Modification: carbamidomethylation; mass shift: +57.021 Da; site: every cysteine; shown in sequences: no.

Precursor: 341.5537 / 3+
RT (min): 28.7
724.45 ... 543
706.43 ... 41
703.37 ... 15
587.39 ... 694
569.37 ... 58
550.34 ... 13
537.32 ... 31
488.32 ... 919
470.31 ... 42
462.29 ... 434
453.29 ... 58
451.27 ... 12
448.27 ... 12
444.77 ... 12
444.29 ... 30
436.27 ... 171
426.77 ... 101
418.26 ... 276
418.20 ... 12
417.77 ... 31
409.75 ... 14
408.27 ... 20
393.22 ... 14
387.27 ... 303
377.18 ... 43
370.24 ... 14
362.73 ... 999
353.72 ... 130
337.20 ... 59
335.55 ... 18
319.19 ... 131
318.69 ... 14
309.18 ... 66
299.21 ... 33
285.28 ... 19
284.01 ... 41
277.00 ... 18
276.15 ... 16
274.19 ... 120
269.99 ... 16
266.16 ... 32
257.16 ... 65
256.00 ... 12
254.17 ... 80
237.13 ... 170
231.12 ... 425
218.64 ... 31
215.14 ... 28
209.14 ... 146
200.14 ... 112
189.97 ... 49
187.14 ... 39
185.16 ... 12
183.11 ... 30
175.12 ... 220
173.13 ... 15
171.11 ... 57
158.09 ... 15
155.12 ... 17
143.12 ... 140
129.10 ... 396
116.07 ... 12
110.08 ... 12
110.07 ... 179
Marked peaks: 110.07 (immonium H); 143.12 (a2); 158.09 (y1-NH3); 171.11 (b2); 175.12 (y1); 187.14 (int(TL-CO)); 200.14 (int(AK)); 209.14 (int(HV-CO)); 215.14 (int(TL)); 218.64 (b4^2); 237.13 (int(HV)); 257.16 (y2-NH3); 266.16 (int(KH)); 274.19 (y2); 299.21 (b3); 318.69 (b6^2); 335.55 (precursor-H2O^3); 337.20 (int(AKH)); 353.72 (y6-H2O^2); 362.73 (y6^2); 370.24 (y3-NH3); 387.27 (y3); 408.27 (a4); 417.77 (y7-H2O^2); 418.26 (b4-H2O); 426.77 (y7^2); 436.27 (b4); 451.27 (int(HVTL)); 453.29 (y8-H2O^2); 462.29 (y8^2); 470.31 (y4-H2O); 488.32 (y4); 569.37 (y5-H2O); 587.39 (y5); 706.43 (y6-H2O); 724.45 (y6)
Match: VAKHVTLVR
Certainty: very high, 99%
Also possible: none in contention
Modified residues: none
Monoisotopic mass: 1021.6396 Da
Matched intensity: 80%
Bond coverage: 8 of 8
Source protein: RING finger protein 141 (RNF141, Q8WVD5)
Location: 20-28
Organism: Homo sapiens
Stretches of unproven order: none

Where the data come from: The sample comes from Homo sapiens. Digest: trypsin. Fragmentation was done with HCD.